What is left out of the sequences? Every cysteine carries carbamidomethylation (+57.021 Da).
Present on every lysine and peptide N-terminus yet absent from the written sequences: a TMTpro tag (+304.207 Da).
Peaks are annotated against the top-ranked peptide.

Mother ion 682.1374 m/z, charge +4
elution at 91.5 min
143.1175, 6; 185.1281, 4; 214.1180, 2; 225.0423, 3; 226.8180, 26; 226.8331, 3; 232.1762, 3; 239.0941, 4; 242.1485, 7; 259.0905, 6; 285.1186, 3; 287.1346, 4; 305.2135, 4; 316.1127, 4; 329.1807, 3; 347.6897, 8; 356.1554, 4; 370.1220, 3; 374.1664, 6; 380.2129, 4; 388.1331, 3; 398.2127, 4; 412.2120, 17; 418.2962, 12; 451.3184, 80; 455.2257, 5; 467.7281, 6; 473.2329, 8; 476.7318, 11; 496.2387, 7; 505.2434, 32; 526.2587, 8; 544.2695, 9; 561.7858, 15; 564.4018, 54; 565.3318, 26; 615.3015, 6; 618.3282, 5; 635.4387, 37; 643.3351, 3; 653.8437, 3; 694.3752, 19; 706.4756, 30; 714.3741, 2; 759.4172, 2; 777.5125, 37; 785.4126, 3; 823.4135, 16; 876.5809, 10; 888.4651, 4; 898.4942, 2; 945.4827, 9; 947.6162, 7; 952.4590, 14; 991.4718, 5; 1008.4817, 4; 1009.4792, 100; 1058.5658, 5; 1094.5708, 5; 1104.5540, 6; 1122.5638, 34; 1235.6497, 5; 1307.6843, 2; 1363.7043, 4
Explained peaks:
1009.4792	b6
451.3184	y1
564.4018	y2
635.4387	y3
777.5125	y5
1122.5638	b7
706.4756	y4
565.3318	b2
694.3752	b3
823.4135	b4
952.4590	b5
418.2962	b1
876.5809	y6
945.4827	b6-CH4SO
242.1485	int(LAG)
947.6162	y7
259.0905	int(EE)
1104.5540	b7-H2O
1094.5708	a7
1058.5658	b7-CH4SO
991.4718	b6-H2O
1235.6497	b8
185.1281	int(LA)
305.2135	cleaved tag
287.1346	int(SGAA)
1363.7043	b10
316.1127	int(EEG)
888.4651	b5-CH4SO
329.1807	int(AGIS)
388.1331	int(EEE)
370.1220	int(EEE-H2O)
214.1180	int(AAA)
759.4172	b4-CH4SO
First choice: LM(+15.99)EEEGILAGISSGAAVAAALK
Certainty: near certain, 99%
Modifications: oxidation on M2
Precursor mass error: -0.9 ppm
Bond coverage: 16 of 21
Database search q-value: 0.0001
Order not shown by the fragments: A9-G10, I11-A15

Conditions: Proteins were proteolysed with trypsin. The spectra were recorded on Orbitrap Fusion Lumos.